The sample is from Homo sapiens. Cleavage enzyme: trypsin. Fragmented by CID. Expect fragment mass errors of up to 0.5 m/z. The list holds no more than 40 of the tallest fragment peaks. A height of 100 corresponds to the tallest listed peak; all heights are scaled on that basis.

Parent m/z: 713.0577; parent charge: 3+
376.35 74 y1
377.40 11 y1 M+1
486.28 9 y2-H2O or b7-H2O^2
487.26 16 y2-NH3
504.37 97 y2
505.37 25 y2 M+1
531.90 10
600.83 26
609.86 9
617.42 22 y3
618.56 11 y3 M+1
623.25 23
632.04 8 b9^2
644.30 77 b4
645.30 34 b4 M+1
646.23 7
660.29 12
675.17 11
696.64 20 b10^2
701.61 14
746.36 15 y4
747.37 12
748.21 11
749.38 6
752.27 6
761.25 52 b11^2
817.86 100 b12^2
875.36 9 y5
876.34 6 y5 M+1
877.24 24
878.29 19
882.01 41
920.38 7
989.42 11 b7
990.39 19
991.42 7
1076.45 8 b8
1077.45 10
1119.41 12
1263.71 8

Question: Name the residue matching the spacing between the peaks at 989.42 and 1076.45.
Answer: Difference 87.03, in line with serine (S) (residue mass 87.03).

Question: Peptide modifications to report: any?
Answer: Yep: a TMT 6/10/11-plex tag on the N-terminus and a TMT 6/10/11-plex tag on K14.

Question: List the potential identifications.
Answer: (tmt)-EVSVPTFSWEEIQK(tmt) (prob. 0.99)

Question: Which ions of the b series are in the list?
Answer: b4, b7, b8, b9, b10, b11 and b12.

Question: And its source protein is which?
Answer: Acyl-CoA 6-desaturase (FADS2, O95864), residues 15 to 28.

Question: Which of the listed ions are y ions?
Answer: y1, y2, y3, y4 and y5.

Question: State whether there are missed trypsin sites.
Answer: No, none.